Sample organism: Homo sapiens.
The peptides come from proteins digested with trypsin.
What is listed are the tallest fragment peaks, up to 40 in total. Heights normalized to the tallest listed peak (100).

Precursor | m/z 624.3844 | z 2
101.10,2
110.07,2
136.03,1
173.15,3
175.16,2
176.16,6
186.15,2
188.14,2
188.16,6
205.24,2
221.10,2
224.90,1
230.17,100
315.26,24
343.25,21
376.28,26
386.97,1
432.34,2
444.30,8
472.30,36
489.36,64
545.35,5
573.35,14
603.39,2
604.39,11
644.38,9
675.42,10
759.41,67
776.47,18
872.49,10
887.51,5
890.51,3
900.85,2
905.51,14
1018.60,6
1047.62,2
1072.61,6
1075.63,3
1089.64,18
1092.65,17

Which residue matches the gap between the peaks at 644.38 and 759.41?
The interval measures 115.03 and matches aspartate (D), residue mass 115.03.

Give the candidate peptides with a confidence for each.
(+229.16)-LETADLK(+229.16) (99%)

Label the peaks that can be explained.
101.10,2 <none>
110.07,2 <none>
136.03,1 <none>
173.15,3 <none>
175.16,2 <none>
176.16,6 <none>
186.15,2 <none>
188.14,2 <none>
188.16,6 <none>
205.24,2 <none>
221.10,2 <none>
224.90,1 <none>
230.17,100 <intact tag>
315.26,24 <a1>
343.25,21 <b1>
376.28,26 <y1>
386.97,1 <none>
432.34,2 <none>
444.30,8 <a2>
472.30,36 <b2>
489.36,64 <y2>
545.35,5 <a3>
573.35,14 <b3>
603.39,2 <none>
604.39,11 <y3>
644.38,9 <b4>
675.42,10 <y4>
759.41,67 <b5>
776.47,18 <y5>
872.49,10 <b6>
887.51,5 <y6-H2O>
890.51,3 <none>
900.85,2 <none>
905.51,14 <y6>
1018.60,6 <none>
1047.62,2 <none>
1072.61,6 <none>
1075.63,3 <none>
1089.64,18 <none>
1092.65,17 <none>

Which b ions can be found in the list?
b1, b2, b3, b4, b5 and b6.

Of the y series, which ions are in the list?
y1, y2, y3, y4, y5 and y6.

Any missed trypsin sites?
Missed cleavages: none.